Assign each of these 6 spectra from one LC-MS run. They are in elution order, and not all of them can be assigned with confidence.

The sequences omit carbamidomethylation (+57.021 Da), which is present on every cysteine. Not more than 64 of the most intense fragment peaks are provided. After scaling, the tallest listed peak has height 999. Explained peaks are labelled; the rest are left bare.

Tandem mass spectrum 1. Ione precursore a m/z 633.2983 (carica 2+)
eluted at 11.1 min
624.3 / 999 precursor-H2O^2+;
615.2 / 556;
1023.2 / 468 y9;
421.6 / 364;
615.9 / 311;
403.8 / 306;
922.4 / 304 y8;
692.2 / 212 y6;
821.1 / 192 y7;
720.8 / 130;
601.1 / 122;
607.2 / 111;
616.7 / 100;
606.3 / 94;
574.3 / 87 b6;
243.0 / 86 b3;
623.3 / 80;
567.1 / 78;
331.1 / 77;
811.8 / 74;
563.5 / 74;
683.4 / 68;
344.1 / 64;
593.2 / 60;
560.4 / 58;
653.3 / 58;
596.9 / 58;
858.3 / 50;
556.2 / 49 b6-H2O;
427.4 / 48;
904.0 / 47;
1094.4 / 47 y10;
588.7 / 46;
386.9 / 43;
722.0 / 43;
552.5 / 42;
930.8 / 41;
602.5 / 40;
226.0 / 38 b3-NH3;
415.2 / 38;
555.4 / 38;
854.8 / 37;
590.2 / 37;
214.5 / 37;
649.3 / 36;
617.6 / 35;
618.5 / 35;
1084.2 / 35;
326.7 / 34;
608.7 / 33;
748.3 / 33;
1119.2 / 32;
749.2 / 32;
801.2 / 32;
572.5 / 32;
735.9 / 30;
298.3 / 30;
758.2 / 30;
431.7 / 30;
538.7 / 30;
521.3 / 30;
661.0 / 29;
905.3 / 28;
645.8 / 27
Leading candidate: NGATTEESDTIK (confidence 0.99)
Error: +3.0 ppm; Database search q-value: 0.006; Specificity: one end was not made by the enzyme; Residues the ladder does not order: N1-G2, E7-K12

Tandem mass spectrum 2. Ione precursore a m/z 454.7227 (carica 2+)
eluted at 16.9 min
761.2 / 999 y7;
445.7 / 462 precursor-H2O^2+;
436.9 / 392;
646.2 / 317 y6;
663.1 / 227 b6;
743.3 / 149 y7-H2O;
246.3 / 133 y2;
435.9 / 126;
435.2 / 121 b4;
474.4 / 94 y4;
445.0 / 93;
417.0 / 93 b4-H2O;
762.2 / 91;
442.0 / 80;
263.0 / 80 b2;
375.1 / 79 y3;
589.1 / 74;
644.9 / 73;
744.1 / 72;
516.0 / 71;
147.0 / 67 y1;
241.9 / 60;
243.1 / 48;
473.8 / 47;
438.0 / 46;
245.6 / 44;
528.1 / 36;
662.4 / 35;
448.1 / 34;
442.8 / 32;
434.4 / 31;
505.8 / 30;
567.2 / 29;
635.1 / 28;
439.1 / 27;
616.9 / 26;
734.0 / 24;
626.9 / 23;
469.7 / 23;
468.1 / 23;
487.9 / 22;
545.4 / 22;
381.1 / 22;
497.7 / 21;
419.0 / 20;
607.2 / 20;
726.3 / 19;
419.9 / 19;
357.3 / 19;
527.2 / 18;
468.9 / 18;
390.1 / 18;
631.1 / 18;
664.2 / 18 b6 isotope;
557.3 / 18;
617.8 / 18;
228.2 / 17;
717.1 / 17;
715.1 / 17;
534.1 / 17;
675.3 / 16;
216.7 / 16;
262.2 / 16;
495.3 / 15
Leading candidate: FN[+0.9840]GDVEVK (confidence 0.99)
Error: +2.3 ppm; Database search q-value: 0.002; Residues the ladder does not order: G3-D4

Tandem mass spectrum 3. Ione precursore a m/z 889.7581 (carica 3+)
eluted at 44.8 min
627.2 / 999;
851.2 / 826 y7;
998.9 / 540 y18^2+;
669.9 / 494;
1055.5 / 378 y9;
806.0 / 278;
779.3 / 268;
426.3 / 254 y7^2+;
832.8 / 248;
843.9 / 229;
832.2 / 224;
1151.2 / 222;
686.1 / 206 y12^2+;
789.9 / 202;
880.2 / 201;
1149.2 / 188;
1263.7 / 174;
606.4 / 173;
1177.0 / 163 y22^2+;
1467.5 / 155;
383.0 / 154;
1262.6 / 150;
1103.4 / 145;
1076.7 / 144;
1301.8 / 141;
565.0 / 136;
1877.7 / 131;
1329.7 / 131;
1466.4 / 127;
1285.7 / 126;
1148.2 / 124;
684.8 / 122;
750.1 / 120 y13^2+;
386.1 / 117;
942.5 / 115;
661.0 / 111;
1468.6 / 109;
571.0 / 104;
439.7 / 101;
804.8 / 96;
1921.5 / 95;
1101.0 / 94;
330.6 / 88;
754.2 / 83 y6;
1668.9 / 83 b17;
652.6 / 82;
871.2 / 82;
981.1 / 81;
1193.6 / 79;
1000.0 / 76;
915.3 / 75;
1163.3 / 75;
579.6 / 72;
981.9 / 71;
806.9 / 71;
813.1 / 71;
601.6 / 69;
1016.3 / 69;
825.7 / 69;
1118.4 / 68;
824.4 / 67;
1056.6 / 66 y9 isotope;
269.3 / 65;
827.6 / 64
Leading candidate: ALEEAGVPTISVEDVTGFPEM[+15.9949]MDGR with an M+1 precursor (confidence 0.45) / ALEEAGVPTISVEDVTGFPEMM[+15.9949]DGR with an M+1 precursor (confidence 0.45)
The doubt is over which residue is modified.

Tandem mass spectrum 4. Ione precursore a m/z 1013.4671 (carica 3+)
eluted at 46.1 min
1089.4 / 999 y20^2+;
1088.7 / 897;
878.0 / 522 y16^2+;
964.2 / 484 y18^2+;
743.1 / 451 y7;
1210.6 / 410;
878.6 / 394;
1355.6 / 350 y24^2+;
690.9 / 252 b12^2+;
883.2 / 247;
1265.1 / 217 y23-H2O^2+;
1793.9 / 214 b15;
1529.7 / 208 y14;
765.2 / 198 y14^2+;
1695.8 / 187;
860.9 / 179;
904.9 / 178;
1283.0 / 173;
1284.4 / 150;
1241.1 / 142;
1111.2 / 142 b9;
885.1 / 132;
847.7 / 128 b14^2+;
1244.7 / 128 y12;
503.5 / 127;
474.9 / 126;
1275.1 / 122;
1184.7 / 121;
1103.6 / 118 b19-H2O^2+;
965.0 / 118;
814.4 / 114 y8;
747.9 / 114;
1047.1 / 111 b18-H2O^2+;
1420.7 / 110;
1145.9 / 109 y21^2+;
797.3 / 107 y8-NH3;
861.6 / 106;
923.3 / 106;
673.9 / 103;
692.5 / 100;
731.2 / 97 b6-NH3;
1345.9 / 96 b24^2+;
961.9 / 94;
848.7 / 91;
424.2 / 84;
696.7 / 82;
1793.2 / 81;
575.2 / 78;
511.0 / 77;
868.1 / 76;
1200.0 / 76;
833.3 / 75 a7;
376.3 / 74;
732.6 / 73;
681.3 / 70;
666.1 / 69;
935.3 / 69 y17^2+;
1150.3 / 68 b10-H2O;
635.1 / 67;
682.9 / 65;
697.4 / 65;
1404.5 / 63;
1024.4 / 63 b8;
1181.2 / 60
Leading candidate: TPEYQELYSGDPQWVTESIAGMAHDGR with an M+1 precursor (confidence 0.80) / TPEYQELYSGDPQ[+0.9840]WVTESIAGMAHDGR (confidence 0.05) / none of these (confidence 0.15)
The 1 Da shift has two readings: isotope or deamidation.

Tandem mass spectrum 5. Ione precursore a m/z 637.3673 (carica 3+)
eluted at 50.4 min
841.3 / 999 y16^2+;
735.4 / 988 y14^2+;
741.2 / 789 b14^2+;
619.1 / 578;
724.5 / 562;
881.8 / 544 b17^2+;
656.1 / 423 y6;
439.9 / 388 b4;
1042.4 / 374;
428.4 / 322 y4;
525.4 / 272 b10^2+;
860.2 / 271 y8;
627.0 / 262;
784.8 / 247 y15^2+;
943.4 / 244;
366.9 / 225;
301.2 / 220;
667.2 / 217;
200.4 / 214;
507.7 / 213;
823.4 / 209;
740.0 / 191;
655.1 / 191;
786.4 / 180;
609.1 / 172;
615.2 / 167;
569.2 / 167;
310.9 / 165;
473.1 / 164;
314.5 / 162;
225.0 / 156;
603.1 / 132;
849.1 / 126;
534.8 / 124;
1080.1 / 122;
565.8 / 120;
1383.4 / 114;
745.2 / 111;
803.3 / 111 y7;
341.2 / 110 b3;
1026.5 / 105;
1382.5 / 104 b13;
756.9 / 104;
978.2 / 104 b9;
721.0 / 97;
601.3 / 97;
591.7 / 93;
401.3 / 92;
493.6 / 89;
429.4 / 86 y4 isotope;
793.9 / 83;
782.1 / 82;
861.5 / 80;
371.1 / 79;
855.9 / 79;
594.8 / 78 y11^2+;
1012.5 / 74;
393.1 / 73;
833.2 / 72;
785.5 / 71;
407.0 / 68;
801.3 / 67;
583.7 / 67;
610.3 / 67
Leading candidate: NILVPALQEAGFEVPALK with an M+1 precursor (confidence 0.99)
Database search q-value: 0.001; Residues the ladder does not order: N1-I2, P5-L7, Q8-E9, P15-L17

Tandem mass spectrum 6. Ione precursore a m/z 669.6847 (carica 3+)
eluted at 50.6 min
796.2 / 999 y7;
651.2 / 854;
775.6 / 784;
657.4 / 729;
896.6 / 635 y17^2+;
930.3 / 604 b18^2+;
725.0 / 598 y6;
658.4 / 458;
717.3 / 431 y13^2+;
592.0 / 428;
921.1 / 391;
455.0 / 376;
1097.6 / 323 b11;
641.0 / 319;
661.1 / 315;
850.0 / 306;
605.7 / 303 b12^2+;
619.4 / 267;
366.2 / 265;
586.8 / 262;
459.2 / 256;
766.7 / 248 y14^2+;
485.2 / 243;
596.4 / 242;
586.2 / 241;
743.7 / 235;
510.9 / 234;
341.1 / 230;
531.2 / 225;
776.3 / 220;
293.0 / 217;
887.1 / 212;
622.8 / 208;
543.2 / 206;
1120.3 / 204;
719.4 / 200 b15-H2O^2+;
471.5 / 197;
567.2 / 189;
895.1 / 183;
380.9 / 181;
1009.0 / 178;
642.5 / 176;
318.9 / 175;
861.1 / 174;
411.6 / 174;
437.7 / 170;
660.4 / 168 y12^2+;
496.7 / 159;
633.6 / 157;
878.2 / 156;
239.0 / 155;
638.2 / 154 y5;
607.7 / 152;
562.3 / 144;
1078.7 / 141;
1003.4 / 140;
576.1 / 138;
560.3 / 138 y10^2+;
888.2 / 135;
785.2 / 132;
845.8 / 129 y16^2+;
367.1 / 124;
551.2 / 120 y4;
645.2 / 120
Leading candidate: DVTGTVNSLPLIASSIMCK with an M+1 precursor (confidence 0.99)
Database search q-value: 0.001; Residues the ladder does not order: D1-V2, G4-T5, S8-L9, P10-L11, I16-C18

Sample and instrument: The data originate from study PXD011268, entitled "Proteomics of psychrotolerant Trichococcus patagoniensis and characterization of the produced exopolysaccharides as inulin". The material is from Trichococcus patagoniensis. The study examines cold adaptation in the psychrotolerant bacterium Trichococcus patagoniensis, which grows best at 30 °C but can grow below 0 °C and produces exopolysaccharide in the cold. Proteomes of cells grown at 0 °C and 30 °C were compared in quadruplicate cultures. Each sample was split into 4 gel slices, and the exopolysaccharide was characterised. The sample: strain: DSM 18806T; material: cells; treatment: growth at 30 °C; extract: French press lysate, in-gel tryptic digest; fraction: gel slice b. Digestion: trypsin. Mass spectrometer LTQ Orbitrap, fragmentation CID. Fragment tolerance: 0.5 m/z.